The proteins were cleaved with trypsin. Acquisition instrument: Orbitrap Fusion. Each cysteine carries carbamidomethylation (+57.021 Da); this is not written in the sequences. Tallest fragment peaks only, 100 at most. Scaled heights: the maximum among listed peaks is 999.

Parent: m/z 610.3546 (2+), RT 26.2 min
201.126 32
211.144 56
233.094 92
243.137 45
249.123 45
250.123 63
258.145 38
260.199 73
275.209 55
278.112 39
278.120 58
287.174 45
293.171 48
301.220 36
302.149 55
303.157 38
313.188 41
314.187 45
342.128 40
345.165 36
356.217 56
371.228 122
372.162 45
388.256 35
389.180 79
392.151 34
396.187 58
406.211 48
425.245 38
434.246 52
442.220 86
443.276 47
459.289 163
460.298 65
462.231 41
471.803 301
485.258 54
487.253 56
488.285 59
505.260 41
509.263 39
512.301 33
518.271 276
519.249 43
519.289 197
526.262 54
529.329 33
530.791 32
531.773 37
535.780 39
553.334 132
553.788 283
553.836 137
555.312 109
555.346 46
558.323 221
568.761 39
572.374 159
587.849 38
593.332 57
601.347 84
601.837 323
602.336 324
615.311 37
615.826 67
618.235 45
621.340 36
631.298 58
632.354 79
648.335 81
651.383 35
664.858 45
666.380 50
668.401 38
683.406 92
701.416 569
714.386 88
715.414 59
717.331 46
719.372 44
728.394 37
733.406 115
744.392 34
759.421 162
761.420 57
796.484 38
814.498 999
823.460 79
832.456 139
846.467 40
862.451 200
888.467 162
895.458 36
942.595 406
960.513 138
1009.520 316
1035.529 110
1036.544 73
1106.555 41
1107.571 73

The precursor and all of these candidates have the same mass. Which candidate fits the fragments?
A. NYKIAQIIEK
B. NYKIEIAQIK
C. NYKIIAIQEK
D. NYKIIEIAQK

Result: B, NYKIEIAQIK.

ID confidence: high, 99%
Annotated peaks:
mz,ion
814.498,y7
701.416,y6
942.595,y8
602.336,parent-NH3++ isotope
601.837,parent-NH3++
471.803,y8++
519.289,b4
459.289,y4
572.374,y5
832.456,b7
960.513,b8
553.836,y9++ isotope
553.334,y9++
371.228,y3-NH3
683.406,y6-H2O
601.347,parent-H2O++
648.335,b5
389.180,b3-NH3
260.199,y2
250.123,a2
631.298,b5-NH3
761.420,b6
356.217,int. IEI
406.211,b3
555.346,y5-NH3
313.188,int. IAQ
278.112,b2
796.484,y7-H2O
388.256,y3
744.392,b6-NH3